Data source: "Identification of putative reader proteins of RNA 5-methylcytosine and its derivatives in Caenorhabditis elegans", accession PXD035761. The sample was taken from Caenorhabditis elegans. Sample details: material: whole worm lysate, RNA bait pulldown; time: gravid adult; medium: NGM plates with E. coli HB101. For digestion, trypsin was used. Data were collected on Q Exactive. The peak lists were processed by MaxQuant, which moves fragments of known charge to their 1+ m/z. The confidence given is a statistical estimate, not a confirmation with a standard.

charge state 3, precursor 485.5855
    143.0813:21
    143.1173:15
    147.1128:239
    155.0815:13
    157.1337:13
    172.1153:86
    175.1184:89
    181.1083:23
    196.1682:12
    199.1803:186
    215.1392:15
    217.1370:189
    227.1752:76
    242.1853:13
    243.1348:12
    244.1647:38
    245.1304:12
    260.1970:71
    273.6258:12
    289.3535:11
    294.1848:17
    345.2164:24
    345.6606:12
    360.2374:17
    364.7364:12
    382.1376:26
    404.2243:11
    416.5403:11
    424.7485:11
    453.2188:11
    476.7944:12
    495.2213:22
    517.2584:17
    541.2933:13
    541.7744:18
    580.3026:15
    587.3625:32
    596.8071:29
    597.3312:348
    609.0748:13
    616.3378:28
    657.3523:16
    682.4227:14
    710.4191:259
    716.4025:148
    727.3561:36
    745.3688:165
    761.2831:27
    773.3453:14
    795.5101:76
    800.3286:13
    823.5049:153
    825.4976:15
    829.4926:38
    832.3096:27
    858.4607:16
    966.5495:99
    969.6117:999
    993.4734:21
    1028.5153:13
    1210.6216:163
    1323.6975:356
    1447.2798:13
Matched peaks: 147.1128 y1, 360.2374 y3, 587.3625 y5, 294.1848 y5++, 716.4025 y6, 829.4926 y7, 966.5495 y8, 541.2933 y9++, 1210.6216 y10, 1323.6975 y11, 245.1304 b2, 596.8071 y10-H2O++, 217.1370 a2, 382.1376 EDH internal, 495.2213 LEDH internal
Proposed sequence: MLEDHIENLGRK [almost certain, 99%]
Modifications: none; Precursor mass error: -0.1 ppm; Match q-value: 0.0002